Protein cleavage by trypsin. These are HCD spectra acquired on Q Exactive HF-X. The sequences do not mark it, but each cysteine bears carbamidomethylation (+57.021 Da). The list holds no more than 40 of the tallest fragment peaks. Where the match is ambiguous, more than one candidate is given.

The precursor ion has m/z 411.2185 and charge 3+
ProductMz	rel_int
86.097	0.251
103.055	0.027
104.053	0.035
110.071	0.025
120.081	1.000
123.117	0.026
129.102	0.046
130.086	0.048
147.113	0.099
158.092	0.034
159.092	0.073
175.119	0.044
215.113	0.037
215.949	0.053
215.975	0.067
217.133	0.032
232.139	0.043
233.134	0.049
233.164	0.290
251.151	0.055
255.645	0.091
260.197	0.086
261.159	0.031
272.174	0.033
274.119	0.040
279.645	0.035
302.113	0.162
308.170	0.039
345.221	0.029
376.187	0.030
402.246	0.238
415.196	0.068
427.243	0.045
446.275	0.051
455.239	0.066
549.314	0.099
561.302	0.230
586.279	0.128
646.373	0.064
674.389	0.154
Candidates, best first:
1. LHGFMPFGIGR, 99%
Elemental formula: C58H86N16O12S; Calculated mass: 1230.6332 Da; Precursor mass error: +0.4 ppm; Measured neutral mass: 1230.634 Da
Fragment assignments: 86.097 -> imm. L/I | 104.053 -> imm. M | 110.071 -> imm. H | 120.081 -> imm. F | 158.092 -> y1-NH3 | 175.119 -> y1 | 215.113 -> y2-NH3 | 232.139 -> y2 | 251.151 -> b2 | 308.170 -> b3 | 345.221 -> y3 | 402.246 -> y4 | 427.243 -> a4 | 455.239 -> b4 | 549.314 -> y5 | 586.279 -> b5 | 646.373 -> y6